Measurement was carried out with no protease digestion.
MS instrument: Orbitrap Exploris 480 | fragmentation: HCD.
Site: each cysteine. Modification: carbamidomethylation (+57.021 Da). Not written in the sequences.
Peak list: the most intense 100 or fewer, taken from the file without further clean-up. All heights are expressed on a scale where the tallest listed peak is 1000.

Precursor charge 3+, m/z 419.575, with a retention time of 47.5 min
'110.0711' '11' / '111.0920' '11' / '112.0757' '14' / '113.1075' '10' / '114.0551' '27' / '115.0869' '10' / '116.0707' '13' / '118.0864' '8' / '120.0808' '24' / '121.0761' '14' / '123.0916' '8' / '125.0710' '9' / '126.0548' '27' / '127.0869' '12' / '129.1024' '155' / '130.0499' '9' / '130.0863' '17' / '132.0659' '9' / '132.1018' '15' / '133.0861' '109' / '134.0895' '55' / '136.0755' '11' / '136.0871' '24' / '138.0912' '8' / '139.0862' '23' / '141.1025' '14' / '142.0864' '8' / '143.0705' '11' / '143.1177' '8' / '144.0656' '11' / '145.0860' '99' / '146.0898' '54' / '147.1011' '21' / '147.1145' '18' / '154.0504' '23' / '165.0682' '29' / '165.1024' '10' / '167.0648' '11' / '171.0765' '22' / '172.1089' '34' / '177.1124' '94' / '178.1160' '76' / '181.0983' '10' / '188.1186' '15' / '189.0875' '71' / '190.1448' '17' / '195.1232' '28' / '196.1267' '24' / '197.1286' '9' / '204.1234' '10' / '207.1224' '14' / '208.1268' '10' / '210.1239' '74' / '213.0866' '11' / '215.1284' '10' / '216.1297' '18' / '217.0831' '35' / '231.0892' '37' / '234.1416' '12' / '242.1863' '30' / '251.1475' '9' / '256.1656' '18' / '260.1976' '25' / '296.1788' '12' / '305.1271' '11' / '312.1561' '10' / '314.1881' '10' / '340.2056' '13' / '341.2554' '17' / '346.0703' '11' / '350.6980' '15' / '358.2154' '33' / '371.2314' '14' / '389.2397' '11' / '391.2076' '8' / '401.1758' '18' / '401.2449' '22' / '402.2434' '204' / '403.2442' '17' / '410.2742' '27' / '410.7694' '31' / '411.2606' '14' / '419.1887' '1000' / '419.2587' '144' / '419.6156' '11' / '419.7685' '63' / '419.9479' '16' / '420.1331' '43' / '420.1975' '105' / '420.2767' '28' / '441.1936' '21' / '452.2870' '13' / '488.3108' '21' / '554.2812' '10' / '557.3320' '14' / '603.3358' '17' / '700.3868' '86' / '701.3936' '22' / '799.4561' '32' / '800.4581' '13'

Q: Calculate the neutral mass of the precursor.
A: Using (m/z − 1.00728) × 3, the mass is 1255.703 Da.

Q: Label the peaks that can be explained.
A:
147.1145 y1
260.1976 y2
389.2397 y3
195.1232 y3(2+)
488.3108 y4
603.3358 y5
700.3868 y6
350.6980 y6(2+)
799.4561 y7
217.0831 b2
557.3320 b5
129.1024 y1-H2O
130.0863 y1-NH3
242.1863 y2-H2O
371.2314 y3-H2O
312.1561 b3-H2O
189.0875 a2
701.3936 y6+i
800.4581 y7+i

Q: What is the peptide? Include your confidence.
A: SEIKVPDVELK (0.99)